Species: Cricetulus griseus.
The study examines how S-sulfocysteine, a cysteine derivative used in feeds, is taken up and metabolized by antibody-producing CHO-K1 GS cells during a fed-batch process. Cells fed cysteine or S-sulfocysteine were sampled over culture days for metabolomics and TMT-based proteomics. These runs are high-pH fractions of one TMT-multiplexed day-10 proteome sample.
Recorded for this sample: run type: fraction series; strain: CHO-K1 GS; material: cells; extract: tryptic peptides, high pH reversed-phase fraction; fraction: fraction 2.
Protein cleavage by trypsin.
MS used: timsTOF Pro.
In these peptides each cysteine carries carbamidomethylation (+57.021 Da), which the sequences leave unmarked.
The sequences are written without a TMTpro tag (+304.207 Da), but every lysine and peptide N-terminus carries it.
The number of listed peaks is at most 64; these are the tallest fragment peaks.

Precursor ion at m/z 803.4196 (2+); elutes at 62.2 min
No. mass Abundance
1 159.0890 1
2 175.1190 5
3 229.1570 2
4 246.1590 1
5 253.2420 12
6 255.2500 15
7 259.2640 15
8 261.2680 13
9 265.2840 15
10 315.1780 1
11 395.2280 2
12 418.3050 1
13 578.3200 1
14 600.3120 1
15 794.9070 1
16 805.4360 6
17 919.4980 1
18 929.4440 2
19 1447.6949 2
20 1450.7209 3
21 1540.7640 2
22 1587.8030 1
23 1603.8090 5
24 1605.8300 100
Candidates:
1) LCVQNSPQEAR [good]
Chemical formula: C60[13C]7H113N19[15N]2O22S
Monoisotopic mass: 1604.8265 Da
Explained intensity: 55%
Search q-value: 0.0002
Observed mass: 1604.825 Da
Explained peaks: y1 175.1190, y2 246.1590, b1 418.3050, b2 578.3200, y5 600.3120, prec-NH3(2+) 794.9070, b5 919.4980, y8 929.4440, prec 1605.8300